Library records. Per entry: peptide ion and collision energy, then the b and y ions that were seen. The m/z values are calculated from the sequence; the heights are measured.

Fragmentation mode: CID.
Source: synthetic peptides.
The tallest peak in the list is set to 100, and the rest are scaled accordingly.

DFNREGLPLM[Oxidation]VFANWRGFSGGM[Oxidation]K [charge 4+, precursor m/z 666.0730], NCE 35
(416.701) 3 b7 2+
(465.227) 4 b8 2+
(521.769) 4 b9 2+
(595.287) 5 b10 2+
(610.632) 100 y16 3+
(613.790) 6 y11 2+
(644.821) 7 b11 2+
(648.327) 3 y17 3+
(654.993) 1 b16 3+
(687.325) 15 y12 2+
(718.356) 2 b12 2+
(719.311) 2 b6
(736.859) 17 y13 2+
(753.874) 1 b13 2+
(762.382) 2 y20 3+
(800.396) 8 y21 3+
(810.896) 21 b14 2+
(832.395) 25 b7
(866.919) 4 y15 2+
(915.445) 17 y16 2+
(1042.532) 1 b9

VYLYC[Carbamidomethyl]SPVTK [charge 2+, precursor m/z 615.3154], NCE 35
(248.160) 3 y2
(263.139) 48 b2
(376.223) 29 b3
(427.707) 2 y7 2+
(444.282) 12 y4
(484.250) 42 y8 2+
(531.314) 28 y5
(539.286) 12 b4
(565.781) 14 y9 2+
(691.344) 62 y6
(699.317) 11 b5
(786.349) 5 b6
(854.408) 94 y7
(967.492) 100 y8
(982.470) 5 b8
(1083.518) 6 b9
(1130.555) 3 y9

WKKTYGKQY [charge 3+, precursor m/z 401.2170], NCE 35
(158.094) 12 b2 2+
(182.081) 25 y1
(272.666) 3 b4 2+
(310.140) 8 y2
(315.182) 12 b2
(329.663) 12 y5 2+
(354.197) 8 b5 2+
(380.187) 73 y6 2+
(382.708) 8 b6 2+
(438.235) 12 y3
(443.277) 13 b3
(444.235) 42 y7 2+
(446.756) 20 b7 2+
(495.256) 33 y4
(508.282) 100 y8 2+
(510.785) 42 b8 2+
(544.324) 5 b4
(658.320) 12 y5
(707.388) 2 b5
(759.367) 10 y6
(887.462) 2 y7
(892.504) 2 b7

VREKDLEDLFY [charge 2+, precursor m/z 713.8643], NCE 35
(256.177) 4 b2
(329.150) 22 y2
(371.216) 2 b6 2+
(385.219) 3 b3
(435.738) 13 b7 2+
(442.234) 3 y3
(493.251) 14 b8 2+
(513.314) 9 b4
(549.793) 34 b9 2+
(557.261) 2 y4
(586.280) 3 y9 2+
(623.327) 100 b10 2+
(628.341) 35 b5
(686.303) 2 y5
(741.425) 13 b6
(799.387) 6 y6
(870.468) 30 b7
(985.495) 34 b8
(1098.579) 40 b9
(1171.552) 1 y9
(1245.647) 3 b10

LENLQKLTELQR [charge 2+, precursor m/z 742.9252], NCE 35
(243.134) 5 b2
(303.178) 4 y2
(357.177) 24 b3
(416.262) 23 y3
(444.269) 2 y7 2+
(470.261) 13 b4
(508.298) 2 y8 2+
(545.304) 20 y4
(564.840) 3 y9 2+
(591.840) 2 b10 2+
(598.320) 13 b5
(621.862) 100 y10 2+
(646.352) 70 y5
(655.869) 2 b11 2+
(686.383) 17 y11 2+
(726.414) 14 b6
(759.436) 83 y6
(839.499) 24 b7
(887.531) 79 y7
(940.546) 11 b8
(1015.589) 67 y8
(1069.589) 13 b9
(1128.674) 11 y9
(1182.673) 8 b10
(1242.716) 10 y10
(1310.731) 7 b11

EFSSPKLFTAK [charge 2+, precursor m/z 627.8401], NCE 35
(218.150) 8 y2
(277.118) 12 b2
(319.198) 15 y3
(364.150) 2 b3
(402.753) 15 y7 2+
(446.269) 18 y8 2+
(451.182) 2 b4
(466.266) 23 y4
(489.785) 35 y9 2+
(519.269) 2 b9 2+
(554.787) 9 b10 2+
(563.319) 80 y10 2+
(579.350) 16 y5
(676.330) 3 b6
(707.445) 9 y6
(789.414) 7 b7
(804.498) 100 y7
(891.530) 33 y8
(936.483) 8 b8
(978.562) 73 y9
(1037.530) 11 b9
(1108.567) 22 b10

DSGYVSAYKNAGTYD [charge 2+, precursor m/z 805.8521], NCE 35
(260.088) 2 b3
(297.108) 20 y2
(398.156) 4 y3
(423.151) 18 b4
(455.177) 7 y4
(522.219) 31 b5
(526.214) 6 y5
(545.246) 2 y10 2+
(578.767) 2 b11 2+
(607.278) 2 b12 2+
(609.251) 10 b6
(640.257) 17 y6
(657.802) 17 b13 2+
(676.312) 3 y12 2+
(680.289) 22 b7
(704.823) 4 y13 2+
(739.333) 34 b14 2+
(748.339) 4 y14 2+
(768.352) 42 y7
(843.352) 27 b8
(931.416) 64 y8
(971.447) 7 b9
(1002.453) 25 y9
(1085.490) 10 b10
(1089.485) 100 y10
(1156.527) 30 b11
(1188.553) 29 y11
(1213.548) 13 b12
(1314.596) 45 b13

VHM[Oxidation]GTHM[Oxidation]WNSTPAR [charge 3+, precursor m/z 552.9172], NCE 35
(237.135) 27 b2
(340.153) 6 b6 2+
(343.209) 10 y3
(384.170) 6 b3
(413.670) 10 b7 2+
(444.257) 8 y4
(489.727) 8 y8 2+
(506.710) 4 b8 2+
(542.239) 12 b5
(558.256) 2 y9 2+
(563.732) 10 b9 2+
(607.247) 4 b10 2+
(608.780) 2 y10 2+
(637.291) 20 y11 2+
(645.331) 20 y6
(679.298) 33 b6
(710.808) 100 y12 2+
(779.338) 4 y13 2+
(826.333) 2 b7
(831.411) 16 y7
(978.446) 2 y8

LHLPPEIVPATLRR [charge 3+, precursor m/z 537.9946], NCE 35
(251.150) 25 b2
(357.224) 3 y6 2+
(364.234) 35 b3
(400.737) 2 b7 2+
(463.301) 2 y8 2+
(576.348) 3 y10 2+
(616.389) 3 y5
(624.875) 86 y11 2+
(641.382) 2 b12 2+
(681.417) 100 y12 2+
(713.442) 2 y6
(719.432) 1 b13 2+

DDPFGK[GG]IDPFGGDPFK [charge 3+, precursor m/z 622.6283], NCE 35
(231.061) 6 b2
(294.181) 2 y2
(328.114) 4 b3
(384.190) 4 y7 2+
(387.674) 2 b6 2+
(391.234) 37 y3
(432.716) 87 y8 2+
(444.217) 4 b7 2+
(475.182) 10 b4
(490.230) 29 y9 2+
(501.730) 17 b8 2+
(506.261) 2 y4
(532.204) 12 b5
(550.256) 8 b9 2+
(563.282) 8 y5
(652.301) 6 b11 2+
(667.841) 8 y11 2+
(680.812) 2 b12 2+
(696.351) 25 y12 2+
(738.326) 13 b13 2+
(767.372) 15 y7
(769.886) 23 y13 2+
(774.342) 13 b6
(786.852) 2 b14 2+
(818.412) 100 y14 2+
(860.386) 4 b15 2+
(864.425) 19 y8
(875.925) 4 y15 2+
(887.426) 13 b7
(979.452) 4 y9
(1002.453) 25 b8